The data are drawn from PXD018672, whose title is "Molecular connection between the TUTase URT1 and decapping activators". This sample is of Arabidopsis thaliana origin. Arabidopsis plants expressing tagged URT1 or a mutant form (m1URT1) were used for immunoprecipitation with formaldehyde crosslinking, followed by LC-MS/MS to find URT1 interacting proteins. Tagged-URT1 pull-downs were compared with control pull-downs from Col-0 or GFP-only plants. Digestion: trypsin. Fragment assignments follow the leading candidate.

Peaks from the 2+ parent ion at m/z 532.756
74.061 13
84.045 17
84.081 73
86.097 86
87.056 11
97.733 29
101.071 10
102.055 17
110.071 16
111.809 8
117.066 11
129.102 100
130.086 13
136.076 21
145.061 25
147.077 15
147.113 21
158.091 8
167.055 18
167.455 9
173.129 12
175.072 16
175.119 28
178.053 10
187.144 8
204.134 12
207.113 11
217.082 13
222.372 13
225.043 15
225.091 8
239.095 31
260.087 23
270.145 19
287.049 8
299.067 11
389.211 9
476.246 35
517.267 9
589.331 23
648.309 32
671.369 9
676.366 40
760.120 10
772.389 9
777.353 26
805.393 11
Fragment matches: y1 (147.113), y2 (204.134), y4 (389.211), y5 (517.267), y6 (648.309), y7 (777.353), b2 (175.072), y1-H2O (129.102), y1-NH3 (130.086), b3-H2O (270.145), a2 (147.077), imm E-H2O (84.045), imm K-NH3 (84.081), imm L/I (86.097), imm Q (101.071), imm E (102.055)
Rank 1: SSLEMQQGGK, probability 0.99
Calculated mass: 1063.4968 Da; Share of listed intensity explained: 49%; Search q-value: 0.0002; Precursor neutral mass: 1063.497 Da; Residues whose order the peaks leave open: Q7-G8